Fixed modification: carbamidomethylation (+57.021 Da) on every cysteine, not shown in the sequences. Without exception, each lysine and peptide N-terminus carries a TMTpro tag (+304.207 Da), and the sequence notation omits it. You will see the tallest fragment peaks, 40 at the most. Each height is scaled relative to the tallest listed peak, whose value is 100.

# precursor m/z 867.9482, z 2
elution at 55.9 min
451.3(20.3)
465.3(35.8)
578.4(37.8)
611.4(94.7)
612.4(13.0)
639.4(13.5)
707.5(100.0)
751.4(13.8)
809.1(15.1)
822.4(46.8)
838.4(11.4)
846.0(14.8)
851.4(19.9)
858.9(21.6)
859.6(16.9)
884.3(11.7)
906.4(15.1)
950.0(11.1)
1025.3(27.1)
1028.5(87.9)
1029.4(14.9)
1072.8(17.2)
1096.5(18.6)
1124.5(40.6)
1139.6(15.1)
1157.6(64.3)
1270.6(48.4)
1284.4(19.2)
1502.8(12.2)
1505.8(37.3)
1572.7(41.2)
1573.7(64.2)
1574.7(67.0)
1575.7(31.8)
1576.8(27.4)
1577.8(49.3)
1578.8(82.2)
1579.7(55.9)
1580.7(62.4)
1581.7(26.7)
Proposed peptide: CIEGTCVCK, 99%
Formula: C59[13C]14H125N15[15N]4O22S3
Matched intensity: 43%
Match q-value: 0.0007
Matched peaks: 707.5: b3, 611.4: y2, 1028.5: y6, 1157.6: y7, 1270.6: y8, 1124.5: b7, 578.4: b2, 465.3: b1, 858.9: parent-H2O(2+), 451.3: y1, 1096.5: a7, 1139.6: y7-H2O, 1029.4: y6 13C, 612.4: y2 13C

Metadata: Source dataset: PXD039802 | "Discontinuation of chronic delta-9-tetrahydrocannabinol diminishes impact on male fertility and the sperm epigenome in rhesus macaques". Sample origin: Macaca mulatta. Conditions of this sample: run type: fraction series; material: seminal fluid; mixed conditions: pre-THC, moderate THC, heavy THC and post-discontinuation samples plus pooled reference. The proteins underwent trypsin digestion. Instrument for these spectra: Orbitrap Fusion. MS2 resolution: low (0.5 m/z tolerance).